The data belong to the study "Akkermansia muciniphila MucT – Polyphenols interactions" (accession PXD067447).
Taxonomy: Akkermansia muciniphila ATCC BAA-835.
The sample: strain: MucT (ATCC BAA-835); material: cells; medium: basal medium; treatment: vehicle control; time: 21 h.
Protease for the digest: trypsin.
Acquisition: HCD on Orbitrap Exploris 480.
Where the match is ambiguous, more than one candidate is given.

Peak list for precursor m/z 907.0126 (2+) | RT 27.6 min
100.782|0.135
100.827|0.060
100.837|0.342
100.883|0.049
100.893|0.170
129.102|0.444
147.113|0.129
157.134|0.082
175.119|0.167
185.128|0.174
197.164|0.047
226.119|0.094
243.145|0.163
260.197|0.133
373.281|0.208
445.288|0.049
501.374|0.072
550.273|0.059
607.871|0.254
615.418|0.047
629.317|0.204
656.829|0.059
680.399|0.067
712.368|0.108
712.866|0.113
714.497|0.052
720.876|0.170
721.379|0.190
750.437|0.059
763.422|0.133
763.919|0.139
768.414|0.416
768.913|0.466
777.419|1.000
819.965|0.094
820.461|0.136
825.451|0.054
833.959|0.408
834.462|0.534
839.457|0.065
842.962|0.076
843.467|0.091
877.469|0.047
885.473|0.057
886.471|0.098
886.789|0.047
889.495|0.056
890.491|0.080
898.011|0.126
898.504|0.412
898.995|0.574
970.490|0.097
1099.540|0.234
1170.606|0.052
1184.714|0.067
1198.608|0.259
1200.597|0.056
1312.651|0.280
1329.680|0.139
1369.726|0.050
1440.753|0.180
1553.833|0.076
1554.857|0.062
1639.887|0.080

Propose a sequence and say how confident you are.
IAAGCGRPLMEVNKLIK
Confidence: 0.99

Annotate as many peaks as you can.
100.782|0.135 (unassigned)
100.827|0.060 (unassigned)
100.837|0.342 (unassigned)
100.883|0.049 (unassigned)
100.893|0.170 (unassigned)
129.102|0.444 (y1-H2O+)
147.113|0.129 (y1+)
157.134|0.082 (a2+)
175.119|0.167 (unassigned)
185.128|0.174 (b2+)
197.164|0.047 (unassigned)
226.119|0.094 (unassigned)
243.145|0.163 (internal NK)
260.197|0.133 (y2+)
373.281|0.208 (y3+)
445.288|0.049 (unassigned)
501.374|0.072 (y4+)
550.273|0.059 (b11++)
607.871|0.254 (unassigned)
615.418|0.047 (y5+)
629.317|0.204 (b7+)
656.829|0.059 (b13++)
680.399|0.067 (unassigned)
712.368|0.108 (b14-NH3++)
712.866|0.113 (b14-NH3++ iso1)
714.497|0.052 (unassigned)
720.876|0.170 (b14++)
721.379|0.190 (b14++ iso1)
750.437|0.059 (unassigned)
763.422|0.133 (unassigned)
763.919|0.139 (unassigned)
768.414|0.416 (b15-H2O++)
768.913|0.466 (b15-H2O++ iso1)
777.419|1.000 (b15++)
819.965|0.094 (unassigned)
820.461|0.136 (unassigned)
825.451|0.054 (b16-NH3++)
833.959|0.408 (b16++)
834.462|0.534 (b16++ iso1)
839.457|0.065 (b9+)
842.962|0.076 (unassigned)
843.467|0.091 (unassigned)
877.469|0.047 (unassigned)
885.473|0.057 (unassigned)
886.471|0.098 (unassigned)
886.789|0.047 (unassigned)
889.495|0.056 (unassigned)
890.491|0.080 (unassigned)
898.011|0.126 (precursor-H2O++)
898.504|0.412 (precursor-NH3++)
898.995|0.574 (unassigned)
970.490|0.097 (b10+)
1099.540|0.234 (b11+)
1170.606|0.052 (a12+)
1184.714|0.067 (y10+)
1198.608|0.259 (b12+)
1200.597|0.056 (unassigned)
1312.651|0.280 (b13+)
1329.680|0.139 (unassigned)
1369.726|0.050 (unassigned)
1440.753|0.180 (b14+)
1553.833|0.076 (b15+)
1554.857|0.062 (unassigned)
1639.887|0.080 (unassigned)

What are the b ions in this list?
b2, b7, b9, b10, b11, b12, b13, b14, b15 and b16.

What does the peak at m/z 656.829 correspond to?
You are looking at b13++ at m/z 656.829, which corresponds to the first 13 residues (IAAGCGRPLMEVN), charge 2+.